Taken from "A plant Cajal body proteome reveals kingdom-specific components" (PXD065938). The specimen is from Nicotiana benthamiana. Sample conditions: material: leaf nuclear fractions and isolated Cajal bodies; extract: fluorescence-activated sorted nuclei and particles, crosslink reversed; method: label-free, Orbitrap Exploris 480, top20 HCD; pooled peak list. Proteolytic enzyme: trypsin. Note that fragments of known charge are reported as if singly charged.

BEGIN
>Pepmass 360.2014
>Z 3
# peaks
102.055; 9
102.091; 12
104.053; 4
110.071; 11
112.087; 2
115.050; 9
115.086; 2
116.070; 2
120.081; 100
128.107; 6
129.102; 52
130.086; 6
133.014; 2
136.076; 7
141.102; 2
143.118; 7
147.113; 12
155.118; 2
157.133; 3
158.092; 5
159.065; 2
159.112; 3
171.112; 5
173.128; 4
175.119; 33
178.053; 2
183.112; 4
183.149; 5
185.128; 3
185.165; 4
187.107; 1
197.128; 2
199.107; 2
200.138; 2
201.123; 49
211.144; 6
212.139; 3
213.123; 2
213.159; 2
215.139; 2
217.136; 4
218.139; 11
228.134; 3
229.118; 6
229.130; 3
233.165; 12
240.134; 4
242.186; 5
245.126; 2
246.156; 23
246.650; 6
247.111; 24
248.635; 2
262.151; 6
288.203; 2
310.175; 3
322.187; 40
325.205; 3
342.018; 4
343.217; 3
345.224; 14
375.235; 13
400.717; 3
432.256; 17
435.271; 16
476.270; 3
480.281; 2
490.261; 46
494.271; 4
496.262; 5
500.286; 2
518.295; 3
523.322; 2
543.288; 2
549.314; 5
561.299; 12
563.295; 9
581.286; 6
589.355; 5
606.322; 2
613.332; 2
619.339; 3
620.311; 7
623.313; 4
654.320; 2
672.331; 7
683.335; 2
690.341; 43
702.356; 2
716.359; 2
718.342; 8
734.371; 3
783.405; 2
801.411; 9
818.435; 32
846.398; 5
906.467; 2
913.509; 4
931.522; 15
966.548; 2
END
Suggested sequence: FLKEESVAR
Estimated confidence: 99%
Also possible: none
Molecular formula: C48H79N13O15; Calculated monoisotopic mass: 1077.5819 Da; Precursor error: +0.5 ppm; Share of listed intensity explained: 40%; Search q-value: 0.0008; Observed mass: 1077.582 Da; Residues the ladder does not order: none
Matched peaks:
- 102.055: imm E
- 112.087: imm R-NH3
- 120.081: imm F
- 158.092: y1-NH3
- 175.119: y1
- 229.130: y2-NH3
- 233.165: a2
- 246.156: y2
- 345.224: y3
- 400.717: y7-H2O^2
- 432.256: y4
- 500.286: b4-H2O
- 518.295: b4
- 543.288: y5-H2O
- 561.299: y5
- 672.331: y6-H2O
- 690.341: y6
- 716.359: b6-H2O
- 734.371: b6
- 801.411: y7-NH3
- 818.435: y7
- 913.509: y8-H2O
- 931.522: y8